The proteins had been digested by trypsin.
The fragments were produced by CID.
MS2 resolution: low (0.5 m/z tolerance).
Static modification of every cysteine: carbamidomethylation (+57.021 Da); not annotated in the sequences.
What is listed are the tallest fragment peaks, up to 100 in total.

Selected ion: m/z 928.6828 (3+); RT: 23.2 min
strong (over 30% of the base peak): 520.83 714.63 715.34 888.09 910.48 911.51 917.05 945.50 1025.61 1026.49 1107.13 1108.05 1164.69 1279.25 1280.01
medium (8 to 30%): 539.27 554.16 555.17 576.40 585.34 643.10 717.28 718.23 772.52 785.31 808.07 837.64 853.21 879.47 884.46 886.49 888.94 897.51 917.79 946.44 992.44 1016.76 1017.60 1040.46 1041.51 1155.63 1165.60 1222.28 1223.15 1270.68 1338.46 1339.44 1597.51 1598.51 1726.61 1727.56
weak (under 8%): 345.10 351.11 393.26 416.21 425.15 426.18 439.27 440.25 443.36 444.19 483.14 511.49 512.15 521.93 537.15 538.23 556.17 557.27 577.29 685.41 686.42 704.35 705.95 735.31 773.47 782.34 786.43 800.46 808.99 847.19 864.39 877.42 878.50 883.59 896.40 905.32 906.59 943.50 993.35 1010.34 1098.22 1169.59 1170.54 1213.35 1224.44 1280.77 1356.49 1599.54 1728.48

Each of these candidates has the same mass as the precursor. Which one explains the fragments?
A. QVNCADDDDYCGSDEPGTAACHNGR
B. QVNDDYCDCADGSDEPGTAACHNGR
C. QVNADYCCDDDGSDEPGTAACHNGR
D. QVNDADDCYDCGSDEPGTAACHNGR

B fits best.

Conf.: 0.99
Assignments: y4 (483.14) | y7 (785.31) | y7++ (393.26) | y8 (886.49) | y9 (943.50) | y10 (1040.46) | y10++ (520.83) | y11 (1169.59) | y11++ (585.34) | y13++ (686.42) | y15++ (772.52) | y16++ (808.07) | y16+++ (539.27) | y17++ (888.09) | y18++ (945.50) | y19++ (1025.61) | y20++ (1107.13) | y21++ (1164.69) | y22++ (1222.28) | y23++ (1279.25) | y23+++ (853.21) | b6 (735.31) | b8 (1010.34) | b11 (1356.49) | y21-H2O++ (1155.63) | b4-H2O (439.27) | b4-NH3 (440.25) | b5-H2O (554.16) | b5-NH3 (555.17) | b6-H2O (717.28) | b6-NH3 (718.23) | b8-H2O (992.44) | b10-NH3 (1224.44) | b11-H2O (1338.46) | b11-NH3 (1339.44) | b15-H2O (1726.61) | y12++ or y5 (643.10) | y14++ or y6 (714.63) | b14-H2O or y16-NH3 (1597.51) | b5-NH3 isotope (556.17) | y7 isotope (786.43) | y10 isotope (1041.51) | b15-H2O isotope (1727.56)